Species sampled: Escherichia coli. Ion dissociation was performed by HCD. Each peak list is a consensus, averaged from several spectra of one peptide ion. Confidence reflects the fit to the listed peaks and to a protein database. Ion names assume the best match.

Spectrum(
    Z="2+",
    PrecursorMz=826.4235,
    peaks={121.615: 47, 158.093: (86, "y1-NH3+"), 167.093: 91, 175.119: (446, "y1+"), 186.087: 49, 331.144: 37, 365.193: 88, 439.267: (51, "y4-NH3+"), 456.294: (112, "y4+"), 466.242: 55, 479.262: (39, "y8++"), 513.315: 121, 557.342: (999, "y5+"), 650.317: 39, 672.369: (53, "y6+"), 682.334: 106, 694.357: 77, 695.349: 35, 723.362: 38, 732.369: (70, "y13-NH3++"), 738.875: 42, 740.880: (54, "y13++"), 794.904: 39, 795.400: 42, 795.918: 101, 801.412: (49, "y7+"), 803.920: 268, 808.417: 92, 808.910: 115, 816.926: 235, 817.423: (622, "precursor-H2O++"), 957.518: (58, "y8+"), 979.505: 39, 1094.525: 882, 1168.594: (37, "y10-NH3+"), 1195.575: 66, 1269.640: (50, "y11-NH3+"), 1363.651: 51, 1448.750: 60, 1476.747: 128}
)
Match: (cm)-IGHTVEREDTPAIR
Assignment confidence: firm
Lower-ranked matches: none found
Modified residues: carboxymethylation on the N-terminus
Share of listed intensity explained: 48%
Backbone bonds with an ion: 7 of 13
Species: Escherichia coli
Residues the ladder does not order: G2-E6, P11-I13